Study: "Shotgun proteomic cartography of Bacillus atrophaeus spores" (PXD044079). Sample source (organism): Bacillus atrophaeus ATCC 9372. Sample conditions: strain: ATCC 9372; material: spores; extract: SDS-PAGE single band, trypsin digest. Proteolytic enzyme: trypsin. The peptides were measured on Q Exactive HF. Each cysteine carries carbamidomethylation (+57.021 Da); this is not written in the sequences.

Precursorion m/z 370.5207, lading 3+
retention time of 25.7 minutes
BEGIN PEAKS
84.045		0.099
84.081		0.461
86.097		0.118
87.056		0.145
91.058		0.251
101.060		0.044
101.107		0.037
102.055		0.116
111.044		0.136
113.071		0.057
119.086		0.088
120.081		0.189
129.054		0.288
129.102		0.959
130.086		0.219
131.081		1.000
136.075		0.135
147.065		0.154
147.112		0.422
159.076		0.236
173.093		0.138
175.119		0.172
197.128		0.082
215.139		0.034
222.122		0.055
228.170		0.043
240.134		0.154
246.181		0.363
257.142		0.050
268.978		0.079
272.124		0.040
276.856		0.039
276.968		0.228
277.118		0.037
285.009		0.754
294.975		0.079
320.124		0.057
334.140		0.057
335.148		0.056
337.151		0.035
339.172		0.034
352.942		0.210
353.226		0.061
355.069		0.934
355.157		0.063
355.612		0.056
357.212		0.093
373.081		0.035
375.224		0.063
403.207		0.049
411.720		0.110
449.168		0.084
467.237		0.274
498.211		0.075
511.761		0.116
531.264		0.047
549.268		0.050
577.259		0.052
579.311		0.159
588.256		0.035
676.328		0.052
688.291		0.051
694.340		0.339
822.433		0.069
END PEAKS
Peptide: SAEKDGFEVK, probability 0.99
PTMs: none
Calculated monoisotopic mass: 1108.5401 Da
Precursor error: +0.2 ppm
From protein: DNA polymerase I (polA, A0ABN3ZCW4)
Position in protein: 122-131
Measured neutral mass: 1108.540 Da
Residues whose order the peaks leave open: none
Annotated peaks: 84.045 is Imm-E-H2O | 84.081 is Imm-K-NH3 | 101.107 is Imm-K | 102.055 is Imm-E | 120.081 is Imm-F | 129.102 is y1-H2O | 130.086 is y1-NH3 | 131.081 is a2 | 147.112 is y1 | 159.076 is b2 | 228.170 is y2-H2O | 246.181 is y2 | 320.124 is DGF internal | 334.140 is GFE internal | 357.212 is y3-H2O | 375.224 is y3 | 403.207 is y7-NH3 2+ | 411.720 is y7 2+ | 449.168 is DGFE internal | 467.237 is y8-H2O 2+ | 511.761 is y9 2+ | 579.311 is y5 | 588.256 is b6 | 676.328 is y6-H2O | 694.340 is y6 | 822.433 is y7